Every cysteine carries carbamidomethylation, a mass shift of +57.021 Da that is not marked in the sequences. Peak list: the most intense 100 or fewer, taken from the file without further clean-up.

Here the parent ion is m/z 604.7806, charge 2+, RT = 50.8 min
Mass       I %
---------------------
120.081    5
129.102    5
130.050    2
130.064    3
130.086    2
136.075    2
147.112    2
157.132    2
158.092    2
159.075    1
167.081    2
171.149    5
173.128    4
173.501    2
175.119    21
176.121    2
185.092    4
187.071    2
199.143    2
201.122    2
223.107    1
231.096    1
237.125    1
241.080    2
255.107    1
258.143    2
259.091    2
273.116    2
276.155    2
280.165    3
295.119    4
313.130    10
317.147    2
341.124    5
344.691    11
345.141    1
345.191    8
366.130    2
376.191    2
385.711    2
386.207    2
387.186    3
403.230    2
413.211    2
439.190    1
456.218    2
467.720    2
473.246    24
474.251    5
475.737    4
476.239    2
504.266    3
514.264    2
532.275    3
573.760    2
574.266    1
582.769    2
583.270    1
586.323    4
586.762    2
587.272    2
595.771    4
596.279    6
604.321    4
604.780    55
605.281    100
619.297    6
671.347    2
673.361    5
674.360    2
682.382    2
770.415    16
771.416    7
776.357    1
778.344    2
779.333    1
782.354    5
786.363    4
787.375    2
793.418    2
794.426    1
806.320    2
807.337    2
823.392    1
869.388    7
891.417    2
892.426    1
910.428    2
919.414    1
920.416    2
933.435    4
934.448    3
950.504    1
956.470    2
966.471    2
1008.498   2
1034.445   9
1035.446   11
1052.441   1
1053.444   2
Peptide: [+27.9949]-TEFDRELDR (highly likely, 85%); else none of these (less likely, 15%)
Modified residues: formylation on the N-terminus
Elemental formula: C50H77N15O20
Calculated mass: 1207.5469 Da
Observed mass: 1207.547 Da
Order taken from the database: F3-D4
Fragment assignments: imm F = 120.081; b1 = 130.050; y1-NH3 = 158.092; y1 = 175.119; y1 isotope = 176.121; a2 = 231.096; b2-H2O = 241.080; b2 = 259.091; y2-NH3 = 273.116; y5++ = 344.691; y5++ isotope = 345.191; y3-NH3 = 386.207; y3 = 403.230; y7++ = 475.737; y7++ isotope = 476.239; y4-H2O = 514.264; y4 = 532.275; prec-H2O++ = 595.771; prec++ = 604.780; y5-NH3 = 671.347; y6-NH3 = 786.363; b6 = 806.320; a7 = 891.417; a7 isotope = 892.426; b7 = 919.414; y7-NH3 = 933.435; b8 = 1034.445; b8 isotope = 1035.446

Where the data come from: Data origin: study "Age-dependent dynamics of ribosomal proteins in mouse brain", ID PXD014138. The sample material stems from Mus musculus. The sample: strain: CD-1 IGS. Proteins were proteolysed with trypsin. MS/MS acquired on Orbitrap Fusion.